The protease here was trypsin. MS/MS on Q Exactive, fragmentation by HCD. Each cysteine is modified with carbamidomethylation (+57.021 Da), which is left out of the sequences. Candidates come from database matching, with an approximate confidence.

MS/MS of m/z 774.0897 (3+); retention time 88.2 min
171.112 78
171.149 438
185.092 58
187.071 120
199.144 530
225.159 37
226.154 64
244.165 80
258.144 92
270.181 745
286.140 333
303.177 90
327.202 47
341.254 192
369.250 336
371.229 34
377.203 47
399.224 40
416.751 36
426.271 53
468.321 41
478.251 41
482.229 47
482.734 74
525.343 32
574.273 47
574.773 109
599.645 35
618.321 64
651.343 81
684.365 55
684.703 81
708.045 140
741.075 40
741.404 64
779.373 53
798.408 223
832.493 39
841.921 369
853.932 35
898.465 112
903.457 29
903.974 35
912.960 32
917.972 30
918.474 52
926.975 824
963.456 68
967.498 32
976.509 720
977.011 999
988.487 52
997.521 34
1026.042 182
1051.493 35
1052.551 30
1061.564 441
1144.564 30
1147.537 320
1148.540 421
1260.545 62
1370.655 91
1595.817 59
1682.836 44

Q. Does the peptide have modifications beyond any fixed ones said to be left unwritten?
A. The answer is no.

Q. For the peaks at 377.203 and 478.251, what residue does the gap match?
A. The peaks are 101.048 apart, matching threonine (T) with residue mass 101.048.

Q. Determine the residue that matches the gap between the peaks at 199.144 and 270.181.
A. Gap 71.037: alanine (A), residue mass 71.037.

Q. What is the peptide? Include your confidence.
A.
  VVAVVGISPKPERPSYYTTEK	0.99

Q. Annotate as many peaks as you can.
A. 377.203 = y3, 478.251 = y4, 1144.564 = y9, 1370.655 = y11, 1595.817 = y13, 798.408 = y13 2+, 1682.836 = y14, 841.921 = y14 2+, 898.465 = y15 2+, 926.975 = y16 2+, 976.509 = y17 2+, 1026.042 = y18 2+, 684.365 = y18 3+, 1061.564 = y19 2+, 708.045 = y19 3+, 199.144 = b2, 270.181 = b3, 369.250 = b4, 468.321 = b5, 525.343 = b6, 258.144 = y2-H2O, 917.972 = y16-H2O 2+, 967.498 = y17-H2O 2+, 1052.551 = y19-H2O 2+, 171.149 = a2, 341.254 = a4, 171.112 = internal VA, 185.092 = internal SP, 226.154 = internal PK, 327.202 = internal AVVG, 426.271 = internal ISPK, 684.703 = y18 3+ 13C, 918.474 = y16-H2O 2+ 13C, 977.011 = y17 2+ 13C